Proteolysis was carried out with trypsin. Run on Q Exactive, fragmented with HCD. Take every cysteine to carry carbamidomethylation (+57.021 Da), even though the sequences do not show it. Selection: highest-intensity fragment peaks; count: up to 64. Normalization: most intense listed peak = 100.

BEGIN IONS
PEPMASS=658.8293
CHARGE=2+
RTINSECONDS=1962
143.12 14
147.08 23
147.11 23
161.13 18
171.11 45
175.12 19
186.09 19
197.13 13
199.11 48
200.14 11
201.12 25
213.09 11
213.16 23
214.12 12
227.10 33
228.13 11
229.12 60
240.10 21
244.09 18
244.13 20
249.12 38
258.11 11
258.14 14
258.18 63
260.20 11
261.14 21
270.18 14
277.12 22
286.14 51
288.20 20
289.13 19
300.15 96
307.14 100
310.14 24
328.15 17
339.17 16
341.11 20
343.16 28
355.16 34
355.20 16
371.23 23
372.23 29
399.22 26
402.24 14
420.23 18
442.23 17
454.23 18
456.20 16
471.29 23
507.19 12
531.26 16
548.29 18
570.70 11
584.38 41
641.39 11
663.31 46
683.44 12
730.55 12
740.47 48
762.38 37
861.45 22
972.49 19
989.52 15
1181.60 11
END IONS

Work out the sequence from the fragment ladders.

The uncharged mass of the precursor at m/z 658.8293 (2+) is 1315.644 Da.

y series, C-terminal residue first, counted from water plus a proton (19.018):
y1 147.11: +128.09 = K
y2 307.14: +160.03 = C(+57.02)
y3 420.23: +113.09 = L/I
y4 548.29: +128.06 = Q
y5 663.31: +115.02 = D
y6 762.38: +99.07 = V
y7 861.45: +99.07 = V
y8 989.52: +128.07 = Q
How far from the last y ion to MH+? 327.13 = unidentified residues

b ladder as read from the N-terminus, with a proton (1.007) as the base:
b2 199.11: +198.10 = tentatively P + T, order unknown
b3 328.15: +129.04 = E
b4 456.20: +128.05 = Q

Reading, N- to C-terminus: <198.10>EQVVDQLCK (unresolved stretches are given as masses). Each L may be isoleucine.

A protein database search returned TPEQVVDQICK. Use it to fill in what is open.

TP accounts for the 198.10 gap (calc. 198.100).
Whole peptide: calculated 1315.644 Da, measured 1315.644.

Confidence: 0.99
Marked peaks:
m/z 147.11: y1 +K
m/z 307.14: y2 +C
m/z 420.23: y3 +I
m/z 548.29: y4 +Q
m/z 663.31: y5 +D
m/z 762.38: y6 +V
m/z 861.45: y7 +V
m/z 989.52: y8 +Q
m/z 199.11: b2 +TP
m/z 328.15: b3 +E
m/z 456.20: b4 +Q
m/z 289.13: y2-H2O
m/z 531.26: y4-NH3
m/z 972.49: y8-NH3
m/z 310.14: b3-H2O
m/z 171.11: a2
m/z 300.15: a3
m/z 343.16: VDQ internal
m/z 355.16: PEQ internal
m/z 454.23: PEQV internal